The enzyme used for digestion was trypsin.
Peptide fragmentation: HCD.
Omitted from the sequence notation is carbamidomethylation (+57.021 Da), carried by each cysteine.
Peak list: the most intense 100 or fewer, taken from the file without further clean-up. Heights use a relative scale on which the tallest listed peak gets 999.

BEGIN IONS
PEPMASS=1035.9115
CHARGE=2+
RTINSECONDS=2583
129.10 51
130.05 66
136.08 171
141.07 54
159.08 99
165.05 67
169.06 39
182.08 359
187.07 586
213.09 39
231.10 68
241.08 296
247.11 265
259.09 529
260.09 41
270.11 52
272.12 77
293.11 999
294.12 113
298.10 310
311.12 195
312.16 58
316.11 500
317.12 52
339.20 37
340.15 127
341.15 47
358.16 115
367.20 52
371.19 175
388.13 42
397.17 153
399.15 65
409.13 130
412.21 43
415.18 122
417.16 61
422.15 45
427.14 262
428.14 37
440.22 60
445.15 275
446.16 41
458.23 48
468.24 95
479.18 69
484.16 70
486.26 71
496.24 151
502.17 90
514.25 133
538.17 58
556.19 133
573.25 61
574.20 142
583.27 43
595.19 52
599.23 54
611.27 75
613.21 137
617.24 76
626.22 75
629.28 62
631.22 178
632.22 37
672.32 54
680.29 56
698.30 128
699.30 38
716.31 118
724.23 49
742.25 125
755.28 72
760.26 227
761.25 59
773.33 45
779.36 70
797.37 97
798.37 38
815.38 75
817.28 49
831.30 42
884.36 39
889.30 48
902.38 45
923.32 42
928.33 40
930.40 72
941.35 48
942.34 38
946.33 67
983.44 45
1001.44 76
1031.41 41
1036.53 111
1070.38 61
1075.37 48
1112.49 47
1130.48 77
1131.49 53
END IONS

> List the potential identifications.
EEVGVDSVDAEGEEEGEEY
Certainty: 99%
Competing matches: -

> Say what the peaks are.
[(136.08, "imm Y"), (159.08, "DA-CO internal"), (182.08, "y1"), (187.07, "DA internal"), (231.10, "a2"), (241.08, "b2-H2O"), (259.09, "b2"), (260.09, "b2 iso1"), (272.12, "GVD internal"), (293.11, "y2-H2O"), (294.12, "y2-H2O iso1"), (298.10, "DAE-H2O internal"), (311.12, "y2"), (316.11, "DAE internal"), (317.12, "DAE internal iso1"), (340.15, "b3-H2O"), (358.16, "b3"), (371.19, "VGVD internal"), (388.13, "EEE internal"), (397.17, "b4-H2O"), (415.18, "b4"), (417.16, "DSVD internal"), (422.15, "y3-H2O"), (445.15, "EGEE internal"), (446.16, "EGEE internal iso1"), (479.18, "y4-H2O"), (486.26, "a5"), (496.24, "b5-H2O"), (514.25, "b5"), (611.27, "b6-H2O"), (629.28, "b6"), (698.30, "b7-H2O"), (699.30, "b7-H2O iso1"), (716.31, "b7"), (797.37, "b8-H2O"), (798.37, "b8-H2O iso1"), (815.38, "b8"), (923.32, "y8-H2O"), (930.40, "b9"), (983.44, "b10-H2O"), (1001.44, "b10"), (1070.38, "y9"), (1130.48, "b11"), (1131.49, "b11 iso1")]

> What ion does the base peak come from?
You are looking at y2-H2O at m/z 293.11, which corresponds to the last 2 residues (EY), charge 1+ after loss of water.

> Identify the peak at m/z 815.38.
m/z 815.38 represents b8, namely the first 8 residues (EEVGVDSV), charge 1+.

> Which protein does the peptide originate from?
Tubulin alpha chain (tba-2, A0A2B4RNK5), residues 433 to 451 (shared; other genes: 1).